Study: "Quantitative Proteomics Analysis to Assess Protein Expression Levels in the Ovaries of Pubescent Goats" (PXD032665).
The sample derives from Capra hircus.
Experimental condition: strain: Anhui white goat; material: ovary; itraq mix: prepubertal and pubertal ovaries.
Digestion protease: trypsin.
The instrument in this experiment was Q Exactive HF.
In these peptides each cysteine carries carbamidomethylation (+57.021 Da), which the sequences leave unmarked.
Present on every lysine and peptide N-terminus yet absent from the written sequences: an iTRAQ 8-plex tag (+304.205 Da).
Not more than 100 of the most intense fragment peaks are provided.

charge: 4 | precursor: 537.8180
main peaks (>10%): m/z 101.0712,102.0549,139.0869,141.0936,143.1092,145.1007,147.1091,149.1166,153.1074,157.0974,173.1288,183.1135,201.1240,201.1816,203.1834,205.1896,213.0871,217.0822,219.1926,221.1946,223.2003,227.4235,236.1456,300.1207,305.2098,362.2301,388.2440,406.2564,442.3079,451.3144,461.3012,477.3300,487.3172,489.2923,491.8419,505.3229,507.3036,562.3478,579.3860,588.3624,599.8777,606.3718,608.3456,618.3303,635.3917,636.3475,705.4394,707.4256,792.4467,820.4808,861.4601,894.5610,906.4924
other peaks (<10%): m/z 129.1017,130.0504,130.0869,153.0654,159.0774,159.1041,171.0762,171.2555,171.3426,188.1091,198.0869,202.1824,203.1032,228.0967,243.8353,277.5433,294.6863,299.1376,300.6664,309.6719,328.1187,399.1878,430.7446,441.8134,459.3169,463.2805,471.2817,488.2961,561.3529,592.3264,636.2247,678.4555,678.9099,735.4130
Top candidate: TTEVGSASEVKK
ID confidence: 99%
PTMs: only the fixed ones
Elemental formula: C72[13C]21H162N23[15N]3O30
Theoretical neutral mass: 2147.2566 Da
Error: -6.4 ppm
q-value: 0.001
Neutral mass: 2147.243 Da
Stretches of unproven order: S8-E9
Ion assignments:
451.3144 → y1 +K
442.3079 → y2 2+ +K
491.8419 → y3 2+ +V
599.8777 → y5 2+ +SE
635.3917 → y6 2+ +A
678.9099 → y7 2+ +S
707.4256 → y8 2+ +G
406.2564 → b1 +T
507.3036 → b2 +T
636.3475 → b3 +E
735.4130 → b4 +V
489.2923 → b2-H2O
618.3303 → b3-H2O
861.4601 → b6-H2O
608.3456 → a3
102.0549 → immonium E
305.2098 → intact tag